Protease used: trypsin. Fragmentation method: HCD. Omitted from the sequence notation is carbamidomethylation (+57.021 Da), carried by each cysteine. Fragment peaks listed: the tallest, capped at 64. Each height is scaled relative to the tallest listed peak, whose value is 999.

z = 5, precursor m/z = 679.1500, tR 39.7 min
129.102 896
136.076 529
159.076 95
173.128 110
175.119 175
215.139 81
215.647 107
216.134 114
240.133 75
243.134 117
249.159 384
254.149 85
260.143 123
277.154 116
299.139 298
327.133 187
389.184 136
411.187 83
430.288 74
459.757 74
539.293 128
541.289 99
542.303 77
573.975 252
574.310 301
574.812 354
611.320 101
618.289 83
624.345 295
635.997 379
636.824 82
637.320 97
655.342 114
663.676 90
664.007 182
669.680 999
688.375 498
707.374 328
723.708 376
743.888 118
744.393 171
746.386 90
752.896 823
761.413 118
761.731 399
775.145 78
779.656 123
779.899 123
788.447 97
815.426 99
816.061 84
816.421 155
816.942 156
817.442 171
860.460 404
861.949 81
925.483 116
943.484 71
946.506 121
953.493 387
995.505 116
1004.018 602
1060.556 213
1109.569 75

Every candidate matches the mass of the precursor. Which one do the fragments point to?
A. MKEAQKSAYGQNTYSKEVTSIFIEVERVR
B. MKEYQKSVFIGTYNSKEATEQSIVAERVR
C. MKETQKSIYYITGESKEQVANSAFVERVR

C, that is, MKETQKSIYYITGESKEQVANSAFVERVR. Matched b and y ions stand at 5 for A, 7 for B and 27 for C.

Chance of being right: 99%
Labelled peaks:
175.119,y1
430.288,y3
215.647,y3²⁺
539.293,y9²⁺
574.812,y10²⁺
624.345,y11²⁺
688.375,y12²⁺
752.896,y13²⁺
816.942,y14²⁺
860.460,y15²⁺
573.975,y15³⁺
953.493,y17²⁺
635.997,y17³⁺
1004.018,y18²⁺
669.680,y18³⁺
1060.556,y19²⁺
707.374,y19³⁺
761.731,y20³⁺
925.483,y24³⁺
260.143,b2
389.184,b3
618.289,b5
746.386,b6
946.506,b8
1109.569,b9
636.824,b10²⁺
743.888,b12²⁺
542.303,y4-NH3
788.447,y6-NH3
995.505,y18-NH3²⁺
159.076,internal TG
215.139,internal IT
216.134,internal KS
249.159,internal IY-CO
277.154,internal IY
299.139,internal YY-CO
327.133,internal YY
136.076,immonium Y
574.310,y15³⁺ M+1
744.393,b12²⁺ M+1
817.442,y14²⁺ M+1